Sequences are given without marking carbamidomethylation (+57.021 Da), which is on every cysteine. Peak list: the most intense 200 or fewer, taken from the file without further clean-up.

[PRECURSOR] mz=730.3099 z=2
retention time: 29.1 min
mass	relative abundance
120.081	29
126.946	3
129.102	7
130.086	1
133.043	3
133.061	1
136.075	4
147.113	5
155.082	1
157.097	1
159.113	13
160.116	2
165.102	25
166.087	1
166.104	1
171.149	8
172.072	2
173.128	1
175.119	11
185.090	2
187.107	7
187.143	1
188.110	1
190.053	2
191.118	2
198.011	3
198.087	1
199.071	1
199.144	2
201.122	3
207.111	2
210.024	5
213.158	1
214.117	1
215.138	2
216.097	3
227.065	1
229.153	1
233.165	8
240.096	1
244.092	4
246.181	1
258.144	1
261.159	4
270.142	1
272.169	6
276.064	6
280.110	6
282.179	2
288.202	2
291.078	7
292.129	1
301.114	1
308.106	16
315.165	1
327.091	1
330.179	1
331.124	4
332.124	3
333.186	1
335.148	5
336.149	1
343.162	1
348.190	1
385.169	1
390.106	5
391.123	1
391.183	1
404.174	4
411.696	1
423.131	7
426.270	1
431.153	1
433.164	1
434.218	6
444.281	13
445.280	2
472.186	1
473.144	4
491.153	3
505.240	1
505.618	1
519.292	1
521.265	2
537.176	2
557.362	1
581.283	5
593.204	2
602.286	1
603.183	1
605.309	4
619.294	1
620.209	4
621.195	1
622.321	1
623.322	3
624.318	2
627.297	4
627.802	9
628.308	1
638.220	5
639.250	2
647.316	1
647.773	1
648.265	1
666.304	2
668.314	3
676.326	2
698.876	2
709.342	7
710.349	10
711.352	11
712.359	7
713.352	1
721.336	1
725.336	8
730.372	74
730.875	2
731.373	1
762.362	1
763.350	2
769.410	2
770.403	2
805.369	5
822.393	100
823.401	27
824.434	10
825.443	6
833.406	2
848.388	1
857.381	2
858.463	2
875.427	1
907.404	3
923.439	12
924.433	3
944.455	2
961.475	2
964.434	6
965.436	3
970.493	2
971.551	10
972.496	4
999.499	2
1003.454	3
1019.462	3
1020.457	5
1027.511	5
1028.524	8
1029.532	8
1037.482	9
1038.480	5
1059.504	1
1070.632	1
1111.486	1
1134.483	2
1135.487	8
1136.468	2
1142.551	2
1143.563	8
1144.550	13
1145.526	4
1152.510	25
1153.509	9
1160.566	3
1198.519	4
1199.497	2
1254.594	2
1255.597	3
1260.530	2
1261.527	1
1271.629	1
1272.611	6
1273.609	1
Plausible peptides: {"FCDNTPGSFVCR": "99%"}
Formula: C61H90N18O20S2
Precursor error: +2.2 ppm
Explained intensity: 41%
Observed mass: 1458.605 Da
Order not fixed by the main ion series: F1-C2
Peak annotations: y1 (175.12), y2 (335.15), y3 (434.22), y4 (581.28), y5 (668.31), y6 (725.34), y7 (822.39), y7 2+ (411.70), y8 (923.44), y9 (1037.48), y10 (1152.51), b2 (308.11), b3 (423.13), b4 (537.18), b5 (638.22), y7-NH3 (805.37), y9-H2O (1019.46), y9-NH3 (1020.46), y10-NH3 (1135.49), y11-H2O 2+ (647.77), y11-NH3 2+ (648.27), b5-H2O (620.21), b5-NH3 (621.20), a2 (280.11), int(PG) (155.08), int(NT-H2O) (198.09), int(NT) (216.10), int(CD) (276.06), int(GSF) (292.13), int(DNT) (331.12), int(TPGS) (343.16), int(CDN) (390.11), int(CDNT) (491.15), imm F (120.08), imm C(cam) (133.04), y2 iso1 (336.15), y7 iso1 (823.40), y9 iso1 (1038.48), y10 iso1 (1153.51)

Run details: Protease used: trypsin. Fragmentation by HCD.